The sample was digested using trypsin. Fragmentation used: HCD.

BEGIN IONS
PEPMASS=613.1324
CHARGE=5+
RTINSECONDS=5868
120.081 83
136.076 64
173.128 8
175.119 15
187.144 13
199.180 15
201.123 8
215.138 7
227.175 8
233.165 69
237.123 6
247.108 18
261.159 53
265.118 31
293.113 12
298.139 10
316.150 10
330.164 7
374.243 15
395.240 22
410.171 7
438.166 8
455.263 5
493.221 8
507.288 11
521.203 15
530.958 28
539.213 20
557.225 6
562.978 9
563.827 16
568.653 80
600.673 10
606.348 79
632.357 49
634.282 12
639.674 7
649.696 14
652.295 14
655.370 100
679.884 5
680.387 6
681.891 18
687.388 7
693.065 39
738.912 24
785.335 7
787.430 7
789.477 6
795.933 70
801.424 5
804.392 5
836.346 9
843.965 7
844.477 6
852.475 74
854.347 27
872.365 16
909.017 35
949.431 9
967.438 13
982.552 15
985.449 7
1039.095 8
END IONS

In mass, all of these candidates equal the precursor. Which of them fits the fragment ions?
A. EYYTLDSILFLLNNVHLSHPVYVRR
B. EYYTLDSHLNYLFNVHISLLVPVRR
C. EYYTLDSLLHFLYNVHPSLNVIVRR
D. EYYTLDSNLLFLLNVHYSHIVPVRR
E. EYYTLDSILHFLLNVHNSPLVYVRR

A, sequence EYYTLDSILFLLNNVHLSHPVYVRR.

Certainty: 99%
Explained peaks:
- F immonium, 120.08
- Y immonium, 136.08
- int(SI-CO), 173.13
- y1, 175.12
- int(TL-CO), 187.14
- int(IL-CO), 199.18
- int(SI), 201.12
- int(TL), 215.14
- int(IL), 227.18
- int(LF-CO), 233.17
- int(LF), 261.16
- a2, 265.12
- b2, 293.11
- int(LDS-H2O), 298.14
- int(LDS), 316.15
- int(TLD), 330.16
- int(ILF), 374.24
- y6 2+, 395.24
- b3-H2O, 438.17
- int(LLNN), 455.26
- y8 2+, 507.29
- y13 3+, 530.96
- b4-H2O, 539.21
- b4, 557.23
- y9 2+, 563.83
- y14 3+, 568.65
- y15 3+, 606.35
- y10 2+, 632.36
- b5-H2O, 652.30
- y16 3+, 655.37
- y11 2+, 681.89
- y17 3+, 693.07
- y12 2+, 738.91
- b6, 785.34
- y6, 789.48
- y13 2+, 795.93
- y14-NH3 2+, 843.97
- y14 2+, 852.48
- b7, 872.37
- y15 2+, 909.02
- b8-H2O, 967.44
- y16 2+, 982.55
- b8, 985.45
- y17 2+, 1039.10